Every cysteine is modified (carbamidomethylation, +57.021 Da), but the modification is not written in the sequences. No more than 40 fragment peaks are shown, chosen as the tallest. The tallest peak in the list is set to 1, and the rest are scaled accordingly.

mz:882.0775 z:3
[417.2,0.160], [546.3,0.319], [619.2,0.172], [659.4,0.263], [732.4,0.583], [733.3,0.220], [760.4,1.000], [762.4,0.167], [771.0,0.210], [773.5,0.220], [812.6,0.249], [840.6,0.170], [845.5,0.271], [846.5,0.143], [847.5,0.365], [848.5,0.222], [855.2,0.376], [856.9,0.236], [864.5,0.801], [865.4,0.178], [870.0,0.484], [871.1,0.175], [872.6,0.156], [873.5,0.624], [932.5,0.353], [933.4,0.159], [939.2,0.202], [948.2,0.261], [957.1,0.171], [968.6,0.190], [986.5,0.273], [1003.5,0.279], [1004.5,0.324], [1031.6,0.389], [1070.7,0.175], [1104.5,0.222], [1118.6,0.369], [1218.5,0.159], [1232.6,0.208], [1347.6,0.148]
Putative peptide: EDGFEMNKPYSNQTASIIDTEVR
Probability correct: 90%
Modifications: none | Monoisotopic mass: 2643.2123 Da | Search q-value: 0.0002 | Measured neutral mass: 2643.211 Da | Order taken from the database: E1-M6, N7-K8, P9-N12, D19-R23
Assignments: 619.2 = y5, 732.4 = y6, 733.3 = y6 13C, 771.0 = b13++, 845.5 = y7, 846.5 = y7 13C, 847.5 = y15++, 856.9 = b15++, 932.5 = y8, 933.4 = y8 13C, 957.1 = b17++, 968.6 = y17++, 986.5 = y9-NH3, 1003.5 = y9, 1004.5 = b18-H2O++, 1104.5 = y10, 1232.6 = y11

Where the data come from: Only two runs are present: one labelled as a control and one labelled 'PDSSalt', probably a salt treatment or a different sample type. Peptides were produced with trypsin as the protease. Precursors were fragmented using CID. Fragment masses are of low resolution, good to about 0.5 m/z.